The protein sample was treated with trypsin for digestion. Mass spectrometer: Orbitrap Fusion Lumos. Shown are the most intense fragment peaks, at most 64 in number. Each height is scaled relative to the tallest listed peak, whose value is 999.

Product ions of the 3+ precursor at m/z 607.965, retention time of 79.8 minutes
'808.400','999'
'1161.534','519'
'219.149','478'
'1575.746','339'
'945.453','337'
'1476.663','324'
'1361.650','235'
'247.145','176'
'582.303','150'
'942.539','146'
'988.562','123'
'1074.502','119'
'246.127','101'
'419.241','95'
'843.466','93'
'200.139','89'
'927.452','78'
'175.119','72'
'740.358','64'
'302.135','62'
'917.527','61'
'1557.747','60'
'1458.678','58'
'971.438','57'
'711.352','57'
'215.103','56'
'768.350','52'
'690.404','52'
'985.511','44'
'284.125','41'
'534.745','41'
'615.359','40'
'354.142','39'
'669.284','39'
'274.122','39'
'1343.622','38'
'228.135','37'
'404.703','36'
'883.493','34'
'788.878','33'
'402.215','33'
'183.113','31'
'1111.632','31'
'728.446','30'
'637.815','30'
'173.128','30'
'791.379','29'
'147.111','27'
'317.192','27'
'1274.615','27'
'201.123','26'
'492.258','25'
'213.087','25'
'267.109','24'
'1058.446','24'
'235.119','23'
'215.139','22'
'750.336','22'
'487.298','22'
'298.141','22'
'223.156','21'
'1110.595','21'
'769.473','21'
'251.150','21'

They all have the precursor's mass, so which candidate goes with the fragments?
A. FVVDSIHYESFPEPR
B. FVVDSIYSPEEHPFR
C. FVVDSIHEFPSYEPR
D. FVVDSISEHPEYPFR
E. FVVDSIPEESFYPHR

(D)
The number of matched b and y ions is 9 for A, 9 for B, 10 for C, 14 for D and 8 for E.

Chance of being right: 99%
Peak labels: 173.128 [internal-SI-CO], 175.119 [y1], 183.113 [internal-SI-H2O], 201.123 [internal-SI], 215.103 [internal-VD], 219.149 [a2], 235.119 [internal-HP], 247.145 [b2], 267.109 [internal-EH], 284.125 [internal-VDS-H2O], 302.135 [internal-VDS], 354.142 [internal-SEH], 402.215 [y3-NH3], 404.703 [y6++], 419.241 [y3], 582.303 [y4], 637.815 [y10++], 711.352 [y5], 791.379 [y6-NH3], 808.400 [y6], 927.452 [y7-H2O], 945.453 [y7], 1074.502 [y8], 1161.534 [y9], 1274.615 [y10], 1361.650 [y11], 1458.678 [y12-H2O], 1557.747 [y13-H2O], 1575.746 [y13]